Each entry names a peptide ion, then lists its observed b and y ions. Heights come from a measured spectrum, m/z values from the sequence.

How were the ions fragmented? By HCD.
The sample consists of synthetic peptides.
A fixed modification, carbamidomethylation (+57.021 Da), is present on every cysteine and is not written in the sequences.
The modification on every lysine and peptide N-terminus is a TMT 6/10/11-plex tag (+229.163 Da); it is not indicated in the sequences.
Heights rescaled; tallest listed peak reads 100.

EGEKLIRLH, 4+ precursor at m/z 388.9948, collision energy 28
451.771 100.00 b4²⁺
428.940 54.00 b7³⁺
538.346 45.00 y4
156.077 38.99 y1
416.234 36.01 b2
508.313 34.01 b5²⁺
425.262 25.00 y3
651.430 21.00 y5
504.848 20.00 y6²⁺
545.277 17.00 b3
466.634 16.00 b8³⁺
597.880 12.00 y8²⁺
336.901 8.00 y6³⁺
359.213 7.00 b1
564.855 7.00 b6²⁺
269.161 5.00 y2
326.219 5.00 y5²⁺
269.677 3.00 y4²⁺
398.922 2.00 y8³⁺
569.369 2.00 y7²⁺

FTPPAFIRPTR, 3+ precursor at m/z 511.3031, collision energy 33
478.286 100.00 b2
527.811 77.00 y9²⁺
373.219 41.99 y3
743.429 41.99 b5
578.335 40.99 y10²⁺
175.119 33.01 y1
479.285 25.00 y8²⁺
679.395 25.00 b10²⁺
377.239 21.00 b1
890.497 16.00 b6
580.345 15.00 b8²⁺
321.706 5.00 y5²⁺
957.563 5.00 y8
1054.616 5.00 y9
395.240 4.00 y6²⁺
265.164 3.00 y4²⁺
789.473 3.00 y6
276.167 2.00 y2
860.510 2.00 y7

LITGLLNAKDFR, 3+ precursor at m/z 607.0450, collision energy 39
322.187 100.00 y2
749.474 34.01 b10²⁺
343.254 29.00 b1
614.407 27.00 b4
727.492 21.00 b5
175.119 18.01 y1
456.338 15.00 b2
738.940 10.00 y11²⁺
682.398 9.00 y10²⁺
557.386 7.00 b3
840.576 7.00 b6
1363.790 7.00 y10
979.552 6.00 y6
823.008 5.00 b11²⁺
1092.636 5.00 y7
1262.742 5.00 y9
691.960 4.00 b9²⁺
954.619 4.00 b7
437.214 3.00 y3
631.875 3.00 y9²⁺
1025.656 3.00 b8
546.822 2.00 y7²⁺
794.472 2.00 y4
865.509 2.00 y5
1205.720 2.00 y8
1476.874 2.00 y11
433.258 1.00 y5²⁺
490.280 1.00 y6²⁺

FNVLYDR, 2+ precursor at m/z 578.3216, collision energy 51
491.282 100.00 b2
175.119 89.99 y1
377.239 38.99 b1
590.350 22.00 b3
290.146 7.00 y2
453.209 6.00 y3
566.293 4.00 y4
390.206 2.00 y6²⁺
665.362 2.00 y5
703.434 2.00 b4
779.405 1.00 y6

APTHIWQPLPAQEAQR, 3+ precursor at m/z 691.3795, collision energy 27
532.298 100.00 b7²⁺
318.687 70.02 b4²⁺
375.229 58.98 b5²⁺
1009.543 47.00 y9
799.406 35.01 y7
468.269 34.01 b6²⁺
636.367 24.00 b4
637.366 18.01 b9²⁺
400.206 16.00 y7²⁺
749.451 15.00 b5
580.824 13.00 b8²⁺
505.275 9.00 y9²⁺
499.308 7.00 b3
1137.601 5.00 y10
374.215 4.00 y3
935.530 4.00 b6
1063.589 4.00 b7
301.207 3.00 b1
912.490 3.00 y8
1323.680 3.00 y11
175.119 2.00 y1
503.257 2.00 y4
569.304 2.00 y10²⁺
631.316 2.00 y5
702.353 2.00 y6
456.749 1.00 y8²⁺

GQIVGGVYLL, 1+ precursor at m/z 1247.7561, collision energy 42
415.250 100.00 b2
528.334 34.01 b3
287.192 31.01 b1
741.446 18.99 b6
684.424 15.00 b5
627.403 14.00 b4
840.514 3.00 b7

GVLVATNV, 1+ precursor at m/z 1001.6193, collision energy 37
499.344 100.00 b3
386.260 75.98 b2
598.413 52.98 b4
287.192 25.00 b1
669.450 23.00 b5
770.497 6.00 b6
884.540 3.00 b7
232.129 2.00 y2

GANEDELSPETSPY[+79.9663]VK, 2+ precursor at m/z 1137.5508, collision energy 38
376.276 100.00 y1
716.341 79.98 b5
815.427 62.99 y4
845.384 58.98 b6
1045.500 40.99 b8
958.468 37.99 b7
475.344 28.00 y2
472.272 23.00 b3
601.314 22.00 b4
358.229 21.00 b2
902.459 18.99 y5
287.192 17.00 b1
1229.602 15.00 y8
1003.506 10.00 y6
1271.595 8.00 b10
1316.634 5.00 y9
1372.643 4.00 b11
1459.675 4.00 b12
1142.553 2.00 b9
1429.718 2.00 y10
1558.760 1.00 y11

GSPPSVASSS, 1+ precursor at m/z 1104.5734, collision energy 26
731.357 100.00 y8
754.430 47.00 b6
825.467 37.99 b7
999.531 27.00 b9
912.499 25.00 b8
374.224 24.00 b2
655.361 15.00 b5
818.389 10.00 y9
287.192 4.00 b1
634.304 3.00 y7